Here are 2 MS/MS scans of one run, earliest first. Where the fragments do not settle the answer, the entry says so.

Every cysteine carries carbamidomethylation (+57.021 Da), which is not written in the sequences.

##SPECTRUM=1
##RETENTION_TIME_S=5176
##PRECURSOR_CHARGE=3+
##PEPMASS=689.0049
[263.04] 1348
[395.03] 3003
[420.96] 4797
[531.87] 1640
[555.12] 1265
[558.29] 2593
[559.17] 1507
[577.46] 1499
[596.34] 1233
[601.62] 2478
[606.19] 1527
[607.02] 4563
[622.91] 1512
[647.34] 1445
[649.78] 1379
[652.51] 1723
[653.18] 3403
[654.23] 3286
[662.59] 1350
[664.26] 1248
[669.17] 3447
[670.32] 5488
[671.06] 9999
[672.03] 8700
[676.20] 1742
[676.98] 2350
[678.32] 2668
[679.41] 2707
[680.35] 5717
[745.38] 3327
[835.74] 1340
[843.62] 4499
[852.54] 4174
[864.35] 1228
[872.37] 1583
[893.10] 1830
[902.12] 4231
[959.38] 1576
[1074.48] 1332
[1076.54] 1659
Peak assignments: -
Best hit: unknown

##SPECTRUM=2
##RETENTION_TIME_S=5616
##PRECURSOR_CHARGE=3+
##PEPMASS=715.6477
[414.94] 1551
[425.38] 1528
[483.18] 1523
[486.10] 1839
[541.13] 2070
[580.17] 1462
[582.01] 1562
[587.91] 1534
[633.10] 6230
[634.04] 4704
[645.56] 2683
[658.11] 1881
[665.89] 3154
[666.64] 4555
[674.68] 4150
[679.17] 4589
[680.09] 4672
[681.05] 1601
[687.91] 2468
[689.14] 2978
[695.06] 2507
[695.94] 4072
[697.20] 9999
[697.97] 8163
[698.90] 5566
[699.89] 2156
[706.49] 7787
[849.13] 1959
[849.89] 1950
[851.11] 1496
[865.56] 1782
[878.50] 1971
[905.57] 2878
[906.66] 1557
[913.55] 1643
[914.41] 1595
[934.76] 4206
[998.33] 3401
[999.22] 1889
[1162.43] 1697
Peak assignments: 934.76 b(17)^2 | 878.50 b(16)^2 or y(15)-H2O^2 | 486.10 b(5) | 1162.43 b(11) | 582.01 b(11)^2
Best hit: SGLIDDM(ox)GIEDMMMEALEK picked at isotope +1 (very weak); alternatively SGLIDDMGIEDM(ox)MMEALEK picked at isotope +1 (very weak); alternatively SGLIDDMGIEDMMM(ox)EALEK picked at isotope +1 (very weak); alternatively SGLIDDMGIEDMM(ox)MEALEK picked at isotope +1 (very weak)
The doubt is over which residue is modified.

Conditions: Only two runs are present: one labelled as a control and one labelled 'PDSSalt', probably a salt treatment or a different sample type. Proteins were subjected to digestion with trypsin. Frag. method: CID. Fragment tolerance: 0.5 m/z.